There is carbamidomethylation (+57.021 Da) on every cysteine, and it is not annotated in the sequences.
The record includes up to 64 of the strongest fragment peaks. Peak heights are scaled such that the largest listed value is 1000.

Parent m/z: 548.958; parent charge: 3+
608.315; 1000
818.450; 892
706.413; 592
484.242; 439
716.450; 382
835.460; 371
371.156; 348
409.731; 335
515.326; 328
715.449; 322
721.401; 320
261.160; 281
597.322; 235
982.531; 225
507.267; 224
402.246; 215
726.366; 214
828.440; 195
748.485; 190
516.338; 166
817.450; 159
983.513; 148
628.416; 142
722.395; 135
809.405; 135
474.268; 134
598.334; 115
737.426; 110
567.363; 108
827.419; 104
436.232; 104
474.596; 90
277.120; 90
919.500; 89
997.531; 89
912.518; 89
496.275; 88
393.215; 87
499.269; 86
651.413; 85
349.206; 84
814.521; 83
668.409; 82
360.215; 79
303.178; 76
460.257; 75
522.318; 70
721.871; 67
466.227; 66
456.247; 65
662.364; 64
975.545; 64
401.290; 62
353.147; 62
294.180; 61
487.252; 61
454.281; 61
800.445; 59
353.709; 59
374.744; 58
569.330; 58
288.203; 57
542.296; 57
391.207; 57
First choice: PSGEIIETPITANFR
Certainty: high, 99%
Modified residues: none; Calculated monoisotopic mass: 1643.8519 Da; Backbone bonds with an ion: 9 of 14; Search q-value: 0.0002; Neutral mass: 1643.852 Da; Residues whose order the peaks leave open: P1-E4, N13-R15
Fragment matches:
608.315; 1000 [y5]
818.450; 892 [y7]
706.413; 592 [unassigned]
484.242; 439 [b5]
716.450; 382 [unassigned]
835.460; 371 [unassigned]
371.156; 348 [b4]
409.731; 335 [y7(2+)]
515.326; 328 [unassigned]
715.449; 322 [unassigned]
721.401; 320 [y6]
261.160; 281 [unassigned]
597.322; 235 [b6]
982.531; 225 [unassigned]
507.267; 224 [y4]
402.246; 215 [unassigned]
726.366; 214 [b7]
828.440; 195 [unassigned]
748.485; 190 [unassigned]
516.338; 166 [unassigned]
817.450; 159 [unassigned]
983.513; 148 [unassigned]
628.416; 142 [unassigned]
722.395; 135 [unassigned]
809.405; 135 [b8-H2O]
474.268; 134 [unassigned]
598.334; 115 [unassigned]
737.426; 110 [unassigned]
567.363; 108 [unassigned]
827.419; 104 [b8]
436.232; 104 [y3]
474.596; 90 [unassigned]
277.120; 90 [unassigned]
919.500; 89 [y8]
997.531; 89 [unassigned]
912.518; 89 [unassigned]
496.275; 88 [unassigned]
393.215; 87 [unassigned]
499.269; 86 [unassigned]
651.413; 85 [unassigned]
349.206; 84 [unassigned]
814.521; 83 [unassigned]
668.409; 82 [unassigned]
360.215; 79 [unassigned]
303.178; 76 [unassigned]
460.257; 75 [y8(2+)]
522.318; 70 [unassigned]
721.871; 67 [unassigned]
466.227; 66 [b5-H2O]
456.247; 65 [a5]
662.364; 64 [unassigned]
975.545; 64 [unassigned]
401.290; 62 [unassigned]
353.147; 62 [b4-H2O]
294.180; 61 [unassigned]
487.252; 61 [unassigned]
454.281; 61 [unassigned]
800.445; 59 [y7-H2O]
353.709; 59 [unassigned]
374.744; 58 [unassigned]
569.330; 58 [a6]
288.203; 57 [unassigned]
542.296; 57 [unassigned]
391.207; 57 [unassigned]

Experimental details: Sample species: Myxococcus xanthus DK 1622. Recorded for this sample: strain: DK1622 background; material: cells. The digesting enzyme was trypsin. Instrument used: Orbitrap Exploris 480. Fragmentation used: HCD.